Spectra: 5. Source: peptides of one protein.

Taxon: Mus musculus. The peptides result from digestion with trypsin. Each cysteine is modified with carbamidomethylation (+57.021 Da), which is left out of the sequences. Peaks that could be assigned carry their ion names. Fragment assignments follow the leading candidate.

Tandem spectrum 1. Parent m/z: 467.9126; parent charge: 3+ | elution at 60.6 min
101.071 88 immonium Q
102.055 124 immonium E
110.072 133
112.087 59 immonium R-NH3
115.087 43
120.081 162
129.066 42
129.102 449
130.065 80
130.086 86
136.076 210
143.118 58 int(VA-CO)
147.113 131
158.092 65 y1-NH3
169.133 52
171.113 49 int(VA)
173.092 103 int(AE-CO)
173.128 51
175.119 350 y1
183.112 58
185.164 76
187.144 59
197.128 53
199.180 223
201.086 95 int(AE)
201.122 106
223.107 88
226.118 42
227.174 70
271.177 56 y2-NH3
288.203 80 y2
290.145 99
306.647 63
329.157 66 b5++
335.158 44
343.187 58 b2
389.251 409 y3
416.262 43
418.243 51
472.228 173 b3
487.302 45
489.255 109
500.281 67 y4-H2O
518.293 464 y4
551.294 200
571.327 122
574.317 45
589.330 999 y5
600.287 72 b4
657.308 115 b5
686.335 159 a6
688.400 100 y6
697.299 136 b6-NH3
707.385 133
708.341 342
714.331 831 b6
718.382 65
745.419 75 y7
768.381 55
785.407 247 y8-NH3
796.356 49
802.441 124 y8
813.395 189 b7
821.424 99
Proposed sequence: RWEQGGVAETLR, probability 0.99

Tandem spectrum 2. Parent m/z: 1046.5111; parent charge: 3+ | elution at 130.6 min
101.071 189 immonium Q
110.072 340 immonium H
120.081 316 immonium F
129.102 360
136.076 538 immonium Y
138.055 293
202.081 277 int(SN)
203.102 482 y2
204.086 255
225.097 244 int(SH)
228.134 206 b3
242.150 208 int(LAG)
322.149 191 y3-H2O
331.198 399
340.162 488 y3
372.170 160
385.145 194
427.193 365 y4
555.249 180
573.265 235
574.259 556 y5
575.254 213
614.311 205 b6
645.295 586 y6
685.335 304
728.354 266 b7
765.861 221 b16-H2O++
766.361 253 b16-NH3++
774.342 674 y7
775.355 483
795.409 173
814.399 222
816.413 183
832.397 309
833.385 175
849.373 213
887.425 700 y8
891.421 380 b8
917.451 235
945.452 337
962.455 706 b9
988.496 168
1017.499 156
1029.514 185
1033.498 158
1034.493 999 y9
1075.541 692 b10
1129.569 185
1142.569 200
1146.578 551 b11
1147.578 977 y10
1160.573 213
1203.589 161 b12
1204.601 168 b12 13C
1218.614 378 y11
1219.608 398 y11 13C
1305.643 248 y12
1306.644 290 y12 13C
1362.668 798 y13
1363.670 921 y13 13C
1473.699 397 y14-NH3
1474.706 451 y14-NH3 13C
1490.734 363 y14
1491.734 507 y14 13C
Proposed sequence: IGGKEENYALAGGSNSVQGSALFLEAFSHPS, probability 0.99

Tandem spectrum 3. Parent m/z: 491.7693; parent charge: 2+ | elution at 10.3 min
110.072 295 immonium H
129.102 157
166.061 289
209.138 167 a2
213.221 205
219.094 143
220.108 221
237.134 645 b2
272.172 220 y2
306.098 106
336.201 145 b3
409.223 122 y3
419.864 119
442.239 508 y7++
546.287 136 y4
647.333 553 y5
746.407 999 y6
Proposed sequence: VHVTHHPR, probability 0.99

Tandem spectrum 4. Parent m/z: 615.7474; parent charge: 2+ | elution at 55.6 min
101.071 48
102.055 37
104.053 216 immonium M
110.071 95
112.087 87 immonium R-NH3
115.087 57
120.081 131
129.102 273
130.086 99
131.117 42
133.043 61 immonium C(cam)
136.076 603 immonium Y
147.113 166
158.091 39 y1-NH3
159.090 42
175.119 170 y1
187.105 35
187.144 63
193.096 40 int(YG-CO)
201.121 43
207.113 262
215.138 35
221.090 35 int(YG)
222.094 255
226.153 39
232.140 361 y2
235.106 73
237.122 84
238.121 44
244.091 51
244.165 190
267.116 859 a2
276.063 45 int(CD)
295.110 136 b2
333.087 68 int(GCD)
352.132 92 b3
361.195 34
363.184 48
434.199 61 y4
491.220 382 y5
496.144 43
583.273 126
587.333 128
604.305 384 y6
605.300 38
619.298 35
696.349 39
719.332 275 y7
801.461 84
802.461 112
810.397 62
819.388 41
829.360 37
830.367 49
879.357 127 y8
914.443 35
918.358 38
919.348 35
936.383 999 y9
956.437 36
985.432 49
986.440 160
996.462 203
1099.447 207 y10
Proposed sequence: MYGCDLGSDGR, probability 0.99

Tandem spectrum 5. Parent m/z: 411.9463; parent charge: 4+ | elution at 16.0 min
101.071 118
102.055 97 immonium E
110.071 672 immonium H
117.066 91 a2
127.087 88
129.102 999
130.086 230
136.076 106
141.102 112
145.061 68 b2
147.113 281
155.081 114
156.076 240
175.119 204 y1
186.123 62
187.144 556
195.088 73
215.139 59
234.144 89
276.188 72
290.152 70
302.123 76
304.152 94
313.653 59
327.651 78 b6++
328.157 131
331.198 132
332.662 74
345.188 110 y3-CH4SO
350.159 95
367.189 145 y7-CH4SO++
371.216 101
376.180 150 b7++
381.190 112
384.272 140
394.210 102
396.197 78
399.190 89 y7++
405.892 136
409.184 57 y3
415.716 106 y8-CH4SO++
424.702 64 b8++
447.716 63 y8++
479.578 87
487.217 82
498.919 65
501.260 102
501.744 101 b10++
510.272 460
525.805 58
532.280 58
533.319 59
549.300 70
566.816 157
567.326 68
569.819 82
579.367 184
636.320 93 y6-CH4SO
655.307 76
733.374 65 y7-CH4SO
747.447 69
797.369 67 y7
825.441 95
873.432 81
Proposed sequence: SGSHREPPPGPHSM(ox)R, probability 0.99

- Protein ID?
  Histocompatibility 2, T region locus 5 (H2-T5, G3UXE9).

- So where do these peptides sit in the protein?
  SGSHREPPPGPHSMR (30-44), MYGCDLGSDGR (151-161), RWEQGGVAETLR (199-210), VHVTHHPR (240-247), IGGKEENYALAGGSNSVQGSALFLEAFSHPS (366-396).

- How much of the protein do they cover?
  They cover 19% of the protein, 77 of its 396 residues.